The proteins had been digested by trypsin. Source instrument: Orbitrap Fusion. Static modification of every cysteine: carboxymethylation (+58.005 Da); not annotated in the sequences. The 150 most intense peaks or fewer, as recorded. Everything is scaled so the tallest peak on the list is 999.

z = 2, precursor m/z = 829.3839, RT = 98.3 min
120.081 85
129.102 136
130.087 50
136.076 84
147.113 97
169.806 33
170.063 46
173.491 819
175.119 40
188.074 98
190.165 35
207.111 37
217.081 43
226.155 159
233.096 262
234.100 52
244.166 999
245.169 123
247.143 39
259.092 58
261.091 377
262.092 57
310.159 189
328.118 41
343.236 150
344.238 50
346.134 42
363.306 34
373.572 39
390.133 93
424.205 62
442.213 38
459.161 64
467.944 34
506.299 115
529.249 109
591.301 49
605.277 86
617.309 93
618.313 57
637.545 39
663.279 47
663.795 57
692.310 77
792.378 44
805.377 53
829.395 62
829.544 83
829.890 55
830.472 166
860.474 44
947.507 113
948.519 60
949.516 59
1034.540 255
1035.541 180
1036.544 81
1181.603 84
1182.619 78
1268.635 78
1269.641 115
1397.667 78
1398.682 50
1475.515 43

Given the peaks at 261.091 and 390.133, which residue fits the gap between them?
The residue matching the gap of 129.042 is glutamate (E), residue mass 129.043.

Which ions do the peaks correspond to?
244.166 = y2, 261.091 = b2, 233.096 = a2, 1034.540 = y7, 1035.541 = y7 iso1, 226.155 = y2-H2O, 343.236 = y3, 129.102 = y1-H2O, 245.169 = y2 iso1, 1269.641 = y9 iso1, 506.299 = y4, 947.507 = y6, 529.249 = int(SSK(+226.08)), 147.113 = y1, 617.309 = int(K(+226.08)YV), 390.133 = b3, 605.277 = int(SK(+226.08)Y), 120.081 = imm. F, 136.076 = imm. Y, 1181.603 = y8, 1036.544 = y7 iso2, 1397.667 = y10, 1268.635 = y9, 692.310 = int(SSK(+226.08)Y), 459.161 = b4-H2O, 424.205 = int(SK(+226.08)-H2O), 259.092 = int(EE), 262.092 = b2 iso1, 618.313 = int(K(+226.08)YV) iso1, 234.100 = a2 iso1, 344.238 = y3 iso1, 130.087 = y1-NH3, 591.301 = y8^2+, 860.474 = y5, 217.081 = int(ES), 442.213 = int(SK(+226.08))

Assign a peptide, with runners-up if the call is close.
MEESFSSK(+226.08)YVPK (0.90)

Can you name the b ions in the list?
b2 and b3.

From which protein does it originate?
Lamina-associated polypeptide 2, isoforms beta/gamma (TMPO, P42167), residues 382 to 393.